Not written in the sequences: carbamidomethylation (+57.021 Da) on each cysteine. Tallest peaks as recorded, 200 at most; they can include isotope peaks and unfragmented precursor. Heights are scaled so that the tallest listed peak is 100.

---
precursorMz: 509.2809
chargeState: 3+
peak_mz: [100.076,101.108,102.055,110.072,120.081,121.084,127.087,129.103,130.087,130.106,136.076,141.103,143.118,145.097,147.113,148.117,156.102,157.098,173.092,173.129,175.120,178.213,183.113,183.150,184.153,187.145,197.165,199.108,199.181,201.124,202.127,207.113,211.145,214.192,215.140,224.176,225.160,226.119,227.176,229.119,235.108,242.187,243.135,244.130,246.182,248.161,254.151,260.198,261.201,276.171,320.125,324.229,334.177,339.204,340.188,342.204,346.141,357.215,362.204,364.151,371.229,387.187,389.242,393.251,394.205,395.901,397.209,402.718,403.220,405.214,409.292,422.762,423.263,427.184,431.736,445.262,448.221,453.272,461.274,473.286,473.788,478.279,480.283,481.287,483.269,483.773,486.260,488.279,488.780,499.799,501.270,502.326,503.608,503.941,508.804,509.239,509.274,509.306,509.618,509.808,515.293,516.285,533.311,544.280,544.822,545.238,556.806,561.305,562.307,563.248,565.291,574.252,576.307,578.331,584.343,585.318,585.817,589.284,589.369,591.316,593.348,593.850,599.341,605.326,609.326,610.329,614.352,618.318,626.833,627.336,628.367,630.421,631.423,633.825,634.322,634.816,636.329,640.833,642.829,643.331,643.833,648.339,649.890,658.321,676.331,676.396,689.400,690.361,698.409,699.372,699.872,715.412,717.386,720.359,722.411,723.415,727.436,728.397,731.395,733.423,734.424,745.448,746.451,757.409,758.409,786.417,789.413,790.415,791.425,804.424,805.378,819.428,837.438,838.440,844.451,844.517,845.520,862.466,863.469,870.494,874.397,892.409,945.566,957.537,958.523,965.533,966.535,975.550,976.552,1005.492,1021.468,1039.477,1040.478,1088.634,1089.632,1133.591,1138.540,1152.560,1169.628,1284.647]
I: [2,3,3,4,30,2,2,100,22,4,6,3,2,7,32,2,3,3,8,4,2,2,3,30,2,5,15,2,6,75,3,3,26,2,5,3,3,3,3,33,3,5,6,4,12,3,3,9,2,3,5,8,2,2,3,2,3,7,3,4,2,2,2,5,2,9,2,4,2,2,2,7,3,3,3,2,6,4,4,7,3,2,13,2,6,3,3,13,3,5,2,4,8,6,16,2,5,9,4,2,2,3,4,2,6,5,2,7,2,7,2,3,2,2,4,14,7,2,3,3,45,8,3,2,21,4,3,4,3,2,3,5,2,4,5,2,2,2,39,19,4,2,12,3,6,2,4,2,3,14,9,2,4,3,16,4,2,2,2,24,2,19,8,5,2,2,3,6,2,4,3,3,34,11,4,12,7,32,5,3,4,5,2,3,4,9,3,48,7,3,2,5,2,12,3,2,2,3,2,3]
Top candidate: KIN[Deamidated]GFKDIESFVK
Confidence: firm, 99%
Modifications: deamidation on N3
Chemical formula: C71H112N16O21
Calculated monoisotopic mass: 1524.8188 Da
Bond coverage: 12 of 12
Precursor neutral mass: 1524.821 Da
Stretches of unproven order: none
Fragment ions: y1 = 147.113; y2 = 246.182; y3 = 393.251; y4 = 480.283; y5 = 609.326; y6 = 722.411; y7 = 837.438; y8 = 965.533; y8^2 = 483.269; y9^2 = 556.806; y10 = 1169.628; y10^2 = 585.318; y11 = 1284.647; y11^2 = 642.829; y12^2 = 699.372; b2 = 242.187; b3 = 357.215; b5 = 561.305; b6 = 689.400; b7 = 804.424; b7^2 = 402.718; b10 = 1133.591; b11^2 = 640.833; b12^2 = 690.361; y1-H2O = 129.103; y1-NH3 = 130.087; y5-H2O = 591.316; y7-H2O = 819.428; y10-H2O^2 = 576.307; y11-H2O^2 = 633.825; y11-NH3^2 = 634.322; b2-H2O = 224.176; b2-NH3 = 225.160; b3-H2O = 339.204; b3-NH3 = 340.188; b4-NH3 = 397.209; b4-NH3^2 = 199.108; b5-NH3 = 544.280; b7-H2O = 786.417; b7-NH3^2 = 394.205; a1 = 101.108; a2 = 214.192; a5 = 533.311; p-NH3^3 = 503.608; p^3 = 509.274; int N[Deamidated]GF = 320.125; int SFV = 334.177; int ESF-H2O = 346.141; int ESF = 364.151; int N[Deamidated]GFK = 448.221; int KDIE = 486.260; Imm-E = 102.055; Imm-F = 120.081; Imm-F isotope = 121.084; y1-H2O isotope = 130.106; y1 isotope = 148.117; b7^2 isotope = 403.220; y4 isotope = 481.287; y8^2 isotope = 483.773; p-NH3^3 isotope = 503.941; b5 isotope = 562.307; y10^2 isotope = 585.817; y5 isotope = 610.329; y11-NH3^2 isotope = 634.816; y11^2 isotope = 643.331; y11^2 2nd isotope = 643.833; y12^2 isotope = 699.872; y6 isotope = 723.415; y7 isotope = 838.440; y8 isotope = 966.535

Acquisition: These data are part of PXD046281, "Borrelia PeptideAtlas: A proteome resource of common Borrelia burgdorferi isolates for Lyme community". The sample was prepared from Borreliella burgdorferi. Conditions of this sample: run type: fraction series; strain: B31-5A4; extract: total proteome, high pH reversed-phase fractionation; fraction: fraction 6.